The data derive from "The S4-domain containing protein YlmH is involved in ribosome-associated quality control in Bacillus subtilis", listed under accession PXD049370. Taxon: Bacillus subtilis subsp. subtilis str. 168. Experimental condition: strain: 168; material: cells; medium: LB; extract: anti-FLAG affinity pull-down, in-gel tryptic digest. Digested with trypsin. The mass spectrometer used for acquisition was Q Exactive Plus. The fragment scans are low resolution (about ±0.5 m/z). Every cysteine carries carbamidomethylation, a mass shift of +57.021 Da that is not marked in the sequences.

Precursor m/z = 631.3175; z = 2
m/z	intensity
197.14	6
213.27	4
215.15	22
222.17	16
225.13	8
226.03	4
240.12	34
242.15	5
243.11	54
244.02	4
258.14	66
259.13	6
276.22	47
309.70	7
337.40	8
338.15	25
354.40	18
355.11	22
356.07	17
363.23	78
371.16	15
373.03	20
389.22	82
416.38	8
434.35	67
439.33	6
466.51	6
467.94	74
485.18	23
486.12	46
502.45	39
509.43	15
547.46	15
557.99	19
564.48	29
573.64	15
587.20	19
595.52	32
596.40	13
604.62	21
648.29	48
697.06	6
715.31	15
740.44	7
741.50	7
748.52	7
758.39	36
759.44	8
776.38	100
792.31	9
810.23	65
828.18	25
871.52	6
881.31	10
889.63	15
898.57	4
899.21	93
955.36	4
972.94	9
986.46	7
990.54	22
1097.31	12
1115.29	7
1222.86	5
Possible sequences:
- (fo)-DQTLQTIASEK (prob. 0.90)
Formula: C52H88N14O22; Share of listed intensity explained: 41%; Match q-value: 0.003; Species: Bacillus subtilis; Measured neutral mass: 1260.620 Da; Stretches of unproven order: D1-Q2
Peak annotations: 276.22 [y2]; 355.11 [b3-H2O]; 363.23 [y3]; 373.03 [b3]; 434.35 [y4]; 486.12 [b4]; 547.46 [y5]; 648.29 [y6]; 715.31 [b6]; 776.38 [y7]; 828.18 [b7]; 881.31 [b8-H2O]; 889.63 [y8]; 899.21 [b8]; 986.46 [b9]; 990.54 [y9]; 1115.29 [b10]